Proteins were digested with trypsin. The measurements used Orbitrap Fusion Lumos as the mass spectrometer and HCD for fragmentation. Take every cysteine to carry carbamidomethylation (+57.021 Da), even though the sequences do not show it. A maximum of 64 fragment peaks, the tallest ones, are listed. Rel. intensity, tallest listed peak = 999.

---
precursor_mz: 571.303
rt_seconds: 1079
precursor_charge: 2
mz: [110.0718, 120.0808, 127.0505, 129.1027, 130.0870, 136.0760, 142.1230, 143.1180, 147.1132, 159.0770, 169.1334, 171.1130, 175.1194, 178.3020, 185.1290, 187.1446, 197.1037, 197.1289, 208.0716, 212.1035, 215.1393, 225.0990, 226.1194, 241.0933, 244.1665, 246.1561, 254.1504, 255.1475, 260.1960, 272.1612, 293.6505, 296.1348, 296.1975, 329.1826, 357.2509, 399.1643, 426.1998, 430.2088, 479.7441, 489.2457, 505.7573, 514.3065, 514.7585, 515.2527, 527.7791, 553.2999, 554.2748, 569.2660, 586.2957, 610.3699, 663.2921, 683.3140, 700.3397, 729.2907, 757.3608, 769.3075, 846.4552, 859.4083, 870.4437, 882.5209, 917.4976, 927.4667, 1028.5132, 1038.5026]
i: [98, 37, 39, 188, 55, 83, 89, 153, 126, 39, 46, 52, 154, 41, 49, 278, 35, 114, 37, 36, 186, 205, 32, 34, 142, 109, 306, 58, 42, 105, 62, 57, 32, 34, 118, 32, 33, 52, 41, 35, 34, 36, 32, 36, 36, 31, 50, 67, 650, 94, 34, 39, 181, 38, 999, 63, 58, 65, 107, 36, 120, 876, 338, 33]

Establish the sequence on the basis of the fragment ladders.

Neutral precursor mass: 1140.591 Da, from m/z 571.303 at charge 2+.

Start at 19.018 (water plus a proton) and follow the y series from the C-terminus:
y1 175.1194: +156.1016 = R
y2 246.1561: +71.0367 = A
y4 489.2457: +243.0896 = a gap (could be D + Q, or E + N, or G + W, in either order)
y5 586.2957: +97.0500 = P
y6 700.3397: +114.0440 = N
y7 757.3608: +57.0211 = G
y8 870.4437: +113.0829 = L/I
y9 927.4667: +57.0230 = G
y10 1028.5132: +101.0465 = T
Last y -> MH+ (whole peptide): 113.09 = L/I

b-ion ladder, read starting at the N-terminus, from a single proton (1.007):
b2 215.1393: +214.1320 = a gap (could be L/I + T, in either order)
b3 272.1612: +57.0219 = G

From these steps alone: LTGLGNP{243.0896}AR. Mass does not tell L from I, so L stands for either.

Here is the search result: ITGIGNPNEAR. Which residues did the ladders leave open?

Gap 243.0896 -> NE (243.086)
Calculated mass 1140.589 Da; observed 1140.591 Da.

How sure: 99%
Peak labels: 143.1180 int(GI-CO); 159.0770 int(TG); 171.1130 int(GI); 175.1194 y1; 187.1446 a2; 197.1289 b2-H2O; 212.1035 int(NP); 215.1393 b2; 244.1665 a3; 246.1561 y2; 254.1504 b3-H2O; 272.1612 b3; 293.6505 y5(2+); 329.1826 int(TGIG); 489.2457 y4; 505.7573 y10-H2O(2+); 514.7585 y10(2+); 569.2660 y5-NH3; 586.2957 y5; 683.3140 y6-NH3; 700.3397 y6; 757.3608 y7; 870.4437 y8; 927.4667 y9; 1028.5132 y10